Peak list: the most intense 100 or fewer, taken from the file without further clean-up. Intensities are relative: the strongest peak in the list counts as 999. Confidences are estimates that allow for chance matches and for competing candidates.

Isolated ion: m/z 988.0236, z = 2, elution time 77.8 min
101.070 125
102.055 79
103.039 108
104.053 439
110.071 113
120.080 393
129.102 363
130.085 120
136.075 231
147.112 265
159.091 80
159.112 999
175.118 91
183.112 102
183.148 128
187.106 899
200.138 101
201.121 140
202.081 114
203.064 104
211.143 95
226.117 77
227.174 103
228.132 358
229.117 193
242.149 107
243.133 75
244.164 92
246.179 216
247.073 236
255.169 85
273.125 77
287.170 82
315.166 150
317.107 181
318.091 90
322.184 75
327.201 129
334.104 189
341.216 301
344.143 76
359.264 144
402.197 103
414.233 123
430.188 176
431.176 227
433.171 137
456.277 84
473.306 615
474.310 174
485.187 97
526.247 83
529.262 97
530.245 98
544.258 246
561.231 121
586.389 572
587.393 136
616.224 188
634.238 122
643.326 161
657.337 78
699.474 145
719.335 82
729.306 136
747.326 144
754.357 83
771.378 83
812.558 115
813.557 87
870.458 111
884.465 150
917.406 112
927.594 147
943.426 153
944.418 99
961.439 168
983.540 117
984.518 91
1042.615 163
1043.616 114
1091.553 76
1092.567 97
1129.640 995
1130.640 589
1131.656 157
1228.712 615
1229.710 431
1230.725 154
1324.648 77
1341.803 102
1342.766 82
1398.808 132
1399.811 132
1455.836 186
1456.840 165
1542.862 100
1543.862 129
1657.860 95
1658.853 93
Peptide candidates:
1. SVMDSGGLVSDDLIINLVK, probability 99%
Calculated monoisotopic mass: 1974.0343 Da | Share of listed intensity explained: 68% | Bond coverage: 16 of 18 | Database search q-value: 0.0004 | Observed mass: 1974.033 Da
Peak identities: imm(M) at 104.053; y1-H2O at 129.102; y1-NH3 at 130.085; y1 at 147.112; a2 at 159.112; b2 at 187.106; internal IN-CO at 200.138; internal DL-CO at 201.121; internal SGG at 202.081; internal DS at 203.064; internal LI at 227.174; internal IN at 228.132; internal DL at 229.117; y2 at 246.179; internal MD at 247.073; internal SGGL at 315.166; internal DSGG at 317.107; internal SDD at 318.091; internal NLV at 327.201; internal MDS at 334.104; internal IIN at 341.216; internal DDL at 344.143; y3 at 359.264; internal SDDL at 431.176; b4 at 433.171; y4-NH3 at 456.277; y4 at 473.306; y4 isotope at 474.310; y5 at 586.389; y5 isotope at 587.393; b7 at 634.238; y6 at 699.474; a8 at 719.335; b8 at 747.326; y7 at 812.558; y7 isotope at 813.557; y8 at 927.594; y9 at 1042.615; y9 isotope at 1043.616; y10 at 1129.640; y10 isotope at 1130.640; y11 at 1228.712; y11 isotope at 1229.710; y12 at 1341.803; y13 at 1398.808; y13 isotope at 1399.811; y14 at 1455.836; y14 isotope at 1456.840; y15 at 1542.862; y15 isotope at 1543.862

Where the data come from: Proteins were proteolysed with trypsin. Note that the data were acquired on Q Exactive HF with HCD fragmentation.